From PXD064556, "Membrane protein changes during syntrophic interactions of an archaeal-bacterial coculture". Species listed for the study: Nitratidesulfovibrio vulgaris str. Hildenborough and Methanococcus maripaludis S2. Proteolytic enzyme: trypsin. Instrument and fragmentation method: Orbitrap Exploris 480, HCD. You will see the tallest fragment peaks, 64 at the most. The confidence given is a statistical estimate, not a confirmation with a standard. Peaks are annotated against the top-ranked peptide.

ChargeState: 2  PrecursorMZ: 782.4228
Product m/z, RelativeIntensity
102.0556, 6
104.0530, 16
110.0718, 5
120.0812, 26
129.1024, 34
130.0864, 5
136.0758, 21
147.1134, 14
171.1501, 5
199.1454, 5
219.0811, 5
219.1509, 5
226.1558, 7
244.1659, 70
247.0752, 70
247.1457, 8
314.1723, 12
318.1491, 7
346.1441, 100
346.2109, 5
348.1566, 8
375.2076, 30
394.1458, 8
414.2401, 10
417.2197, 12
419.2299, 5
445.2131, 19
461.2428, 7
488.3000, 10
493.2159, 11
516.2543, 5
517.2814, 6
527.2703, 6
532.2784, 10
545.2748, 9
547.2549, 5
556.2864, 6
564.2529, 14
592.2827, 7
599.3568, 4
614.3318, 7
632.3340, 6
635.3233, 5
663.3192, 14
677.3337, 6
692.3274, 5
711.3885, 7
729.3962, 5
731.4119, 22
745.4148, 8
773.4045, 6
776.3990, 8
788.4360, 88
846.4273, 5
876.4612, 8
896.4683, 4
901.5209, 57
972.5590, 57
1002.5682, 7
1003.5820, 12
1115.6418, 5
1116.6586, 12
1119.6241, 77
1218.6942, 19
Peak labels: {"104.0530": "imm. M", "120.0812": "imm. F", "129.1024": "y1-H2O", "130.0864": "y1-NH3", "147.1134": "y1", "171.1501": "int VV-CO", "199.1454": "int VV", "219.0811": "a2", "219.1509": "int VF-CO", "226.1558": "y2-H2O", "244.1659": "y2", "247.0752": "b2", "247.1457": "int VF", "314.1723": "int DVV", "318.1491": "a3", "346.1441": "b3", "346.2109": "int VVF", "375.2076": "y3", "417.2197": "a4", "445.2131": "b4", "461.2428": "int DVVF", "592.2827": "b5", "635.3233": "a6", "663.3192": "b6", "731.4119": "y7", "776.3990": "b7", "788.4360": "y8", "901.5209": "y9", "972.5590": "y10", "1119.6241": "y11", "1218.6942": "y12"}
Candidate sequences:
1. MDVVFALGGSVLMPK - high
Mods: none; Formula: C71H118N16O19S2; Error: +7.0 ppm; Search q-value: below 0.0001; Protein match: Uridylate kinase (pyrH, Q6M086); Observed mass: 1562.831 Da